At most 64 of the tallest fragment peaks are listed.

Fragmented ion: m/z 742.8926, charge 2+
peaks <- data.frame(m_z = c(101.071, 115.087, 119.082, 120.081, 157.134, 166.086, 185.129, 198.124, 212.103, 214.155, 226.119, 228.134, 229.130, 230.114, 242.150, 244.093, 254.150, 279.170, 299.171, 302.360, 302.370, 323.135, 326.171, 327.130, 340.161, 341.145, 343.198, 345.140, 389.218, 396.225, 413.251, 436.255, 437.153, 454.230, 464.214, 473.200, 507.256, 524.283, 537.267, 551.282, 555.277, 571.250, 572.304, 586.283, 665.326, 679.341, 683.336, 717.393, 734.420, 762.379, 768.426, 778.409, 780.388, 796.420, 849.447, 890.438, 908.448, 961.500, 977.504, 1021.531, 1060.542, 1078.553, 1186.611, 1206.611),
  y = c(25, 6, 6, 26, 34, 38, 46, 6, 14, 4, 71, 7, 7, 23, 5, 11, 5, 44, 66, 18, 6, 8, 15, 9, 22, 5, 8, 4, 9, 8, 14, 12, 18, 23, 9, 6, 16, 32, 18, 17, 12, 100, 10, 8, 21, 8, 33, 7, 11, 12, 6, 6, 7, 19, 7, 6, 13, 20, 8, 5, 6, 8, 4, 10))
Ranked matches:
1. ALNPQPLDQTQLF (prob. 99%)
Mods: none | Chemical formula: C67H105N17O21 | Precursor error: +2.4 ppm | Bond coverage: 10 of 12 | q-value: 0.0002 | Neutral mass: 1483.771 Da | Peptide ends: one end was not made by the enzyme
Annotated peaks: 101.071 is imm. Q; 120.081 is imm. F; 157.134 is a2; 166.086 is y1; 185.129 is b2; 279.170 is y2; 299.171 is b3; 326.171 is internal-PLD; 327.130 is internal-DQT-H2O; 340.161 is internal-NPQ; 343.198 is internal-TQL; 345.140 is internal-DQT; 389.218 is y3-H2O; 396.225 is b4; 436.255 is internal-PQPL; 454.230 is internal-QPLD; 473.200 is internal-DQTQ; 507.256 is b5-NH3; 524.283 is b5; 551.282 is internal-PQPLD; 555.277 is internal-PLDQT; 679.341 is internal-PQPLDQ; 683.336 is internal-PLDQTQ; 717.393 is b7-NH3; 734.420 is b7; 849.447 is b8; 961.500 is y8; 977.504 is b9; 1060.542 is b10-H2O; 1078.553 is b10; 1186.611 is y10; 1206.611 is b11

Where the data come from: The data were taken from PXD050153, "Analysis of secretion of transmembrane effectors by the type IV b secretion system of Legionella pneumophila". Material from Legionella pneumophila was analysed. The protease here was trypsin. Mass spectrometer Q Exactive, fragmentation HCD.